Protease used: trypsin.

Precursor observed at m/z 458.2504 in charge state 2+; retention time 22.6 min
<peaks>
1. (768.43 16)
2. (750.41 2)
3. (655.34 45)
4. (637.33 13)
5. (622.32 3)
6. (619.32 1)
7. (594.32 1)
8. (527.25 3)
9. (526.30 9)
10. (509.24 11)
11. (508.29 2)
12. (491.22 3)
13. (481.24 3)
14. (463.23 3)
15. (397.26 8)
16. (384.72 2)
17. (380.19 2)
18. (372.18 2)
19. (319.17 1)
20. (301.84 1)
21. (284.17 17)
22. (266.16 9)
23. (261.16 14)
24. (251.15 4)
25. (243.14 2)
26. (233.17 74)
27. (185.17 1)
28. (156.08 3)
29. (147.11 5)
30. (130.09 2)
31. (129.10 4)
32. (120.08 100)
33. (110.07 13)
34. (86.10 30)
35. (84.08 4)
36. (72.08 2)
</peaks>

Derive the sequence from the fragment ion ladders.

For precursor m/z 458.2504 and charge 2+: neutral mass 914.486 Da.

Take water plus a proton (19.018) as the start and read the y series from the C-terminus:
y1 147.11: +128.09 = K
y2 284.17: +137.06 = H
y3 397.26: +113.09 = L/I
y4 526.30: +129.04 = E
y5 655.34: +129.04 = E
y6 768.43: +113.09 = L/I
The whole peptide (MH+) lies 147.06 above the last y ion, matching F

With a calculated mass of 914.486 Da, FLEELHK is the matched peptide. The masses do not tell L from I, so that choice is not read from the ladders.

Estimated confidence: 99%
Annotation: 84.08 imm(K-NH3); 86.10 imm(L/I); 110.07 imm(H); 120.08 imm(F); 129.10 y1-H2O; 130.09 y1-NH3; 147.11 y1; 233.17 a2; 243.14 int(LE); 251.15 int(LH); 261.16 b2; 266.16 y2-H2O; 284.17 y2; 319.17 y5-H2O^2; 372.18 int(LEE); 380.19 int(ELH); 384.72 y6^2; 397.26 y3; 508.29 y4-H2O; 509.24 int(EELH); 526.30 y4; 637.33 y5-H2O; 655.34 y5; 750.41 y6-H2O; 768.43 y6